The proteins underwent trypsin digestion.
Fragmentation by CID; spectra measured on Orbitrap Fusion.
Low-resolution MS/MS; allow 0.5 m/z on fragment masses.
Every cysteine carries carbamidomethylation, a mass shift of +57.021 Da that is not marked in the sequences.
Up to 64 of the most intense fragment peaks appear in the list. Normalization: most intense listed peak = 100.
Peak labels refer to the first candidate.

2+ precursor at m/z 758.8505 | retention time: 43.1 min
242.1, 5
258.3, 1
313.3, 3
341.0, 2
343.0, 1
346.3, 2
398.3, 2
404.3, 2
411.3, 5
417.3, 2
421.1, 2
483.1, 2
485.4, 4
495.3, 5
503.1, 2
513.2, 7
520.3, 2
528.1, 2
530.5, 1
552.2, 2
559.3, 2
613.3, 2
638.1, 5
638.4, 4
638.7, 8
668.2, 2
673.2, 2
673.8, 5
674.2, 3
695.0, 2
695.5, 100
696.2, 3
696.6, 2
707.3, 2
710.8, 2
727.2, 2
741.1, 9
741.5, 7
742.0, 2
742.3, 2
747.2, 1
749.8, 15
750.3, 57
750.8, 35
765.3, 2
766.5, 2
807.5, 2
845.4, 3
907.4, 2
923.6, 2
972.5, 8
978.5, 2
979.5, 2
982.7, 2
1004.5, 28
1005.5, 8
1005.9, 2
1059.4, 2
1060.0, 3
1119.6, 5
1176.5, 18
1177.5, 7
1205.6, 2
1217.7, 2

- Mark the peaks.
  242.1 -> b3, 313.3 -> a4, 346.3 -> y3, 417.3 -> y4, 485.4 -> a6, 495.3 -> b6-18, 638.4 -> y12^2, 673.8 -> y13^2, 750.3 -> precursor-18^2, 750.8 -> precursor-17^2, 1004.5 -> y9, 1005.5 -> y9 isotope, 1119.6 -> y10, 1176.5 -> y11, 1177.5 -> y11 isotope

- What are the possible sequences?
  {"GIAVGDPCTDNAAQK": "99%"}

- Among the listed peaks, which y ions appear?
  y3, y4, y9, y10, y11, y12 and y13.